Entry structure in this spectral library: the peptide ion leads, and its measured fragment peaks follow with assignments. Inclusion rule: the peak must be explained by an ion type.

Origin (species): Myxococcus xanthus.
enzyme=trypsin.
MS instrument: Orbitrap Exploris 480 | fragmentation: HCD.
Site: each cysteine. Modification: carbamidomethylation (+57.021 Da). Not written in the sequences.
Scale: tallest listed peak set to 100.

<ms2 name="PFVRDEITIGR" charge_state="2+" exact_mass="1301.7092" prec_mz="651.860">
<moz>328.1917 446.2716 470.7468 480.2669 500.2992 559.3542 615.3260 642.8550 643.3503 688.4013 727.3484 744.3632 803.4266 857.4436 940.4882 942.5028 958.5129 1041.5684 1071.5754 1128.5994 1188.6389</moz>
<I>9 9 10 9 10 27 17 31 100 25 12 21 24 13 9 14 18 22 13 24 13</I>
<annotation>"y3-NH3" "y4" "b8-H2O(2+)" "y8(2+)" "b4" "y5" "b5" "prec-H2O(2+)" "prec-NH3(2+)" "y6" "b6-NH3" "b6" "y7" "b7" "b8-H2O" "y8-NH3" "b8" "y9-NH3" "b9" "b10" "y10-NH3"</annotation>
</ms2>
Reliability: 99%